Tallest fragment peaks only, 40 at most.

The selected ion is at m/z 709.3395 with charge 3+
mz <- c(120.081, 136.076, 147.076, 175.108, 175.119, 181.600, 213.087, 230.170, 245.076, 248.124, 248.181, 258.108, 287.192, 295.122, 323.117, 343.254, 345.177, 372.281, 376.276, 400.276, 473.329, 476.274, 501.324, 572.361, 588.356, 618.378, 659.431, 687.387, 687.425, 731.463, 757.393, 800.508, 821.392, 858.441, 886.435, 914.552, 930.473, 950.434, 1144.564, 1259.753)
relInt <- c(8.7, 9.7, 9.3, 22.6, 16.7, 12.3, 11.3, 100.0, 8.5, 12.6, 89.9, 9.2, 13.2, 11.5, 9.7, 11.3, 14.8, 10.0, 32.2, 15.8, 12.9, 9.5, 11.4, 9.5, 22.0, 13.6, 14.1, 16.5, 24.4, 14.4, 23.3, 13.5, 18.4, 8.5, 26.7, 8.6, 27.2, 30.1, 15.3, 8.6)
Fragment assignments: y1 +Q (147.076), y2 +T (248.124), y3 +P (345.177), b2 +[+229.1629]-M[+15.9949]V (476.274), b5 +TED (821.392), b6 +E (950.434), b5-CH4SO (757.393), b6-CH4SO (886.435), tag ion (230.170)
Candidate sequences:
- [+229.1629]-M[+15.9949]VTEDEITQTESTAPTQ, probability 90%
Mods: a TMT 6/10/11-plex tag on the N-terminus and oxidation on M1
Calculated monoisotopic mass: 2124.9936 Da
Error: +1.5 ppm
Backbone bonds with an ion: 6 of 16
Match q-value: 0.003
Source protein: Large ribosomal subunit protein mL39 (Mrpl39, A6JL56)
Residues: 320-336
Measured neutral mass: 2124.997 Da

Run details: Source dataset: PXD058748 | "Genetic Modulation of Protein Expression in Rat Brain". The sample under study is from Rattus norvegicus. Conditions of this sample: material: whole brain. Proteins were subjected to digestion with trypsin. Instrument: Orbitrap Fusion (fragmentation by HCD).